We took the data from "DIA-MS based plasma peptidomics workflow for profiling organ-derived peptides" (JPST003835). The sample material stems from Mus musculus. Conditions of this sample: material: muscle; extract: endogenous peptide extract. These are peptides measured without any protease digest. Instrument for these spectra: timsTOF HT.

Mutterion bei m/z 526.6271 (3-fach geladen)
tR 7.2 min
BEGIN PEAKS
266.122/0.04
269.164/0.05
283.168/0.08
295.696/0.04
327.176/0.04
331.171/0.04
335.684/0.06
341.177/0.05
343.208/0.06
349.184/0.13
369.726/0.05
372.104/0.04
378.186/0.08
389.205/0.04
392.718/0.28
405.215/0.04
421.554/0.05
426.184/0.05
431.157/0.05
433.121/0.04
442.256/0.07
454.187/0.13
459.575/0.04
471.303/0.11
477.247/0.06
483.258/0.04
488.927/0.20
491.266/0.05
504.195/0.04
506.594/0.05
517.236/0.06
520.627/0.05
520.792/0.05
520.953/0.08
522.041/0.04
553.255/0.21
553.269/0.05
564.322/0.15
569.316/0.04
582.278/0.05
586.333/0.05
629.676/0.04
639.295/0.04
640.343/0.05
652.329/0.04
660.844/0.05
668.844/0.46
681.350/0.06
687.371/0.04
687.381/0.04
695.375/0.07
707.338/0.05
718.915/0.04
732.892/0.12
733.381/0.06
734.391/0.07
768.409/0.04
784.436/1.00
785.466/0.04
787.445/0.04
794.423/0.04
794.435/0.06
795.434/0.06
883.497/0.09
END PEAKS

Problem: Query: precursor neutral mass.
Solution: 1576.859 Da = 3 × (m/z − 1.00728).

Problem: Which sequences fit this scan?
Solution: IKGAGHMVPTDKPRA
Probability: 0.99

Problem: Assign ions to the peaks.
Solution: 335.684 (y6-NH3^2), 343.208 (y3), 389.205 (b8-NH3^2), 392.718 (y7^2), 442.256 (y8^2), 471.303 (y4), 488.927 (y14^3), 520.627 (parent-H2O^3), 520.953 (parent-NH3^3), 564.322 (b6), 586.333 (y5), 640.343 (y12^2), 668.844 (y13^2), 687.381 (y6), 695.375 (b7), 732.892 (y14^2), 784.436 (y7), 794.435 (b8), 795.434 (b8 isotope), 883.497 (y8)